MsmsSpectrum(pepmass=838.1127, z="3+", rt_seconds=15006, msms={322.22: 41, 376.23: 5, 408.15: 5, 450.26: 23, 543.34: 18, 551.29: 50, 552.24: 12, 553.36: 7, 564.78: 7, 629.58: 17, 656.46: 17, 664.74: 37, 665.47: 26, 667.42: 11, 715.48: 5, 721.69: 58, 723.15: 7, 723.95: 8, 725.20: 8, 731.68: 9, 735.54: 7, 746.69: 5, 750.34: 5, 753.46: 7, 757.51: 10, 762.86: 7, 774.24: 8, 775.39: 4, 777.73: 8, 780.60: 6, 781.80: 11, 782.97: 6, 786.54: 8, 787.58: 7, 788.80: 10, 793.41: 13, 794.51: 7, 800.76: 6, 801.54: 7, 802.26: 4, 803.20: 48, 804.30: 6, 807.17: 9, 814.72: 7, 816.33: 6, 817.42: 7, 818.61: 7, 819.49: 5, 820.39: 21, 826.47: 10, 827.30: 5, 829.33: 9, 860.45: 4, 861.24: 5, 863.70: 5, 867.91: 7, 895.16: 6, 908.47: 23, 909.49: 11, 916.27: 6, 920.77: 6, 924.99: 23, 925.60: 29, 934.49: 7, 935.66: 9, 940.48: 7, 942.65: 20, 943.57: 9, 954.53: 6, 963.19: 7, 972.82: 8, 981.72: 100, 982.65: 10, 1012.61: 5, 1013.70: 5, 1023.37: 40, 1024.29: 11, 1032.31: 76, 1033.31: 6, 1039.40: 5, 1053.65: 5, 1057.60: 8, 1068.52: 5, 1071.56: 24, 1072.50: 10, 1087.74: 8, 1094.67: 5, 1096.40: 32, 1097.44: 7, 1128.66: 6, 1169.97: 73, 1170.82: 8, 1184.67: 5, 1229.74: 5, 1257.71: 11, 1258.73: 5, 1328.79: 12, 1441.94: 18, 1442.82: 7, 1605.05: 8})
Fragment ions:
  322.22 y(2)
  450.26 y(3)
  543.34 b(3)
  551.29 y(4)
  552.24 y(4) isotope
  629.58 b(9)^2
  656.46 b(4)
  664.74 b(10)^2
  721.69 b(11)^2
  757.51 b(5)
  793.41 y(6)
  794.51 y(6) isotope
  803.20 b(12)^2
  860.45 b(13)^2
  908.47 y(7)
  909.49 y(7) isotope
  924.99 b(14)^2
  942.65 b(7)
  943.57 b(7) isotope
  981.72 b(15)^2
  1023.37 b(16)-H2O^2
  1032.31 b(16)^2
  1071.56 y(8)
  1072.50 y(8) isotope
  1096.40 b(17)^2
  1128.66 b(8)
  1169.97 b(18)^2
  1184.67 y(9)
  1257.71 b(9)
  1258.73 b(9) isotope
  1328.79 b(10)
  1441.94 b(11)
  1442.82 b(11) isotope
  1605.05 b(12)
Assignment: [+229.1629]-TLVLTGQWEALYDEITQFR
Confidence: 99%
Calculated mass: 2511.3212 Da; Precursor error: -2.0 ppm; Matched intensity: 63%; Backbone bonds with an ion: 15 of 18; Protein match: deoxyribose-phosphate aldolase (Dera, F1M1H0); Location: 161-179; Taxon: Rattus norvegicus; Stretches of unproven order: T1-V3, G6-Q7

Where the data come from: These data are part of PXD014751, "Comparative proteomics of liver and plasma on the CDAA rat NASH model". The sample was sourced from Rattus norvegicus. Sample conditions: strain: Han Wistar (RjHan:WI); time: 12 weeks on diet; diet: CDAA and CSAA animals mixed in one TMT plex. The sample was digested using trypsin. The measurements used Orbitrap Fusion Lumos as the mass spectrometer and CID for fragmentation. Fragment m/z values are accurate only to about 0.5.